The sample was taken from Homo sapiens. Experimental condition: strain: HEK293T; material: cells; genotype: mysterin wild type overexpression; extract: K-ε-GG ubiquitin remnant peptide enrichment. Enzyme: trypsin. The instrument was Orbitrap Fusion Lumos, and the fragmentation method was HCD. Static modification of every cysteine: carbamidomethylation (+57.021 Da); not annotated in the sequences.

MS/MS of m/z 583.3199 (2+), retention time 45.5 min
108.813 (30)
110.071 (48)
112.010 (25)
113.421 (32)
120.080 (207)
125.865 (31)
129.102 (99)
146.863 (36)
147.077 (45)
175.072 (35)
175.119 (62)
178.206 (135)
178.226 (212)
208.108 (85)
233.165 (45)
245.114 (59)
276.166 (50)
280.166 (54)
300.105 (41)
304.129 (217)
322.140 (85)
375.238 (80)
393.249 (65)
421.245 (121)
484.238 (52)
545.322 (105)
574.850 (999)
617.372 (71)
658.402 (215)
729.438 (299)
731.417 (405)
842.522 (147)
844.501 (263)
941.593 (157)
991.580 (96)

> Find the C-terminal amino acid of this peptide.
That is arginine (R).

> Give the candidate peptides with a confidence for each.
SSFINK(gg)VTR
P(correct): 99%

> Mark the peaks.
F immonium at 120.080 | a(2) at 147.077 | b(2) at 175.072 | y(1) at 175.119 | y(2) at 276.166 | b(3)-18 at 304.129 | b(3) at 322.140 | y(3) at 375.238 | y(4) at 617.372 | y(5) at 731.417 | y(6) at 844.501

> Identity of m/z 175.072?
m/z: 175.072 | Ion: b(2) | Description: the first 2 residues (SS), charge 1+

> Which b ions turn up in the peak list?
b2 and b3.